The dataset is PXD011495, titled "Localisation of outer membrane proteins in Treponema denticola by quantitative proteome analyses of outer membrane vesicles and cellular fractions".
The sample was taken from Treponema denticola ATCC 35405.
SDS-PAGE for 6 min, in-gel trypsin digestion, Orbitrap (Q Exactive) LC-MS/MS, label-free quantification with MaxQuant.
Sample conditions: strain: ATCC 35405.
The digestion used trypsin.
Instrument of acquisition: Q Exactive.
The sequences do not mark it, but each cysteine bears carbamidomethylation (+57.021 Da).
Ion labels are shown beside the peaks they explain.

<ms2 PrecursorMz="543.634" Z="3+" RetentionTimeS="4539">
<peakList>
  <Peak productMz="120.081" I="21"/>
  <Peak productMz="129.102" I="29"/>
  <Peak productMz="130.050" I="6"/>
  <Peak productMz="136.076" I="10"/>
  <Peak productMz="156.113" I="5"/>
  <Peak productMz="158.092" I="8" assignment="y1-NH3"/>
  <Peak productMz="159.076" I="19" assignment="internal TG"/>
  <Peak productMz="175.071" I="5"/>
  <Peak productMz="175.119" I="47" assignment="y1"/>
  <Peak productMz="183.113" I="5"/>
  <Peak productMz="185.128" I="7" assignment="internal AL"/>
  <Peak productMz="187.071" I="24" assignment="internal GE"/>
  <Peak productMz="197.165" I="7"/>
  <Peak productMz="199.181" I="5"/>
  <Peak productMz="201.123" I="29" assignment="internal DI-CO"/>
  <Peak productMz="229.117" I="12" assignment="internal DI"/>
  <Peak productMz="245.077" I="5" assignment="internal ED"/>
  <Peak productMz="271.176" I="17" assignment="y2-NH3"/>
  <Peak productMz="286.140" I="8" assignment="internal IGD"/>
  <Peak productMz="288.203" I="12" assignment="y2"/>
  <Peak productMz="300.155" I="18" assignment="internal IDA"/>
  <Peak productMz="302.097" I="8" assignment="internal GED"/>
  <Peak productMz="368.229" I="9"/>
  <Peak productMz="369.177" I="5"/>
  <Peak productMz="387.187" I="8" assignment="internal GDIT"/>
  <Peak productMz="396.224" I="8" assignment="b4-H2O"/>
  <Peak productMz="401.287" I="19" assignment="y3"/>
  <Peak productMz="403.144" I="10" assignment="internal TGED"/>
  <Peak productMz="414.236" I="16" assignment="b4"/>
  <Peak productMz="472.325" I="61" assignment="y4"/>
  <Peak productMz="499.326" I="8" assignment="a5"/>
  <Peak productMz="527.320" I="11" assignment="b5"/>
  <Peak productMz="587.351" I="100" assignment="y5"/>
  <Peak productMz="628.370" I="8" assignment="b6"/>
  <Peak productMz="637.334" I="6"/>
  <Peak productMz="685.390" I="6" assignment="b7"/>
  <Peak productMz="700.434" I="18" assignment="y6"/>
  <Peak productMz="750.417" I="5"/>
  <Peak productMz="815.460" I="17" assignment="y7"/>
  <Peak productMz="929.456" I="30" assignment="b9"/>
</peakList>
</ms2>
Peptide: KIGDITGEDIDALLR
Probability correct: 99%
PTMs: none | Molecular formula: C70H121N19O25 | Bonds covered: 11 of 14 | Taxon: Treponema denticola | Observed mass: 1627.880 Da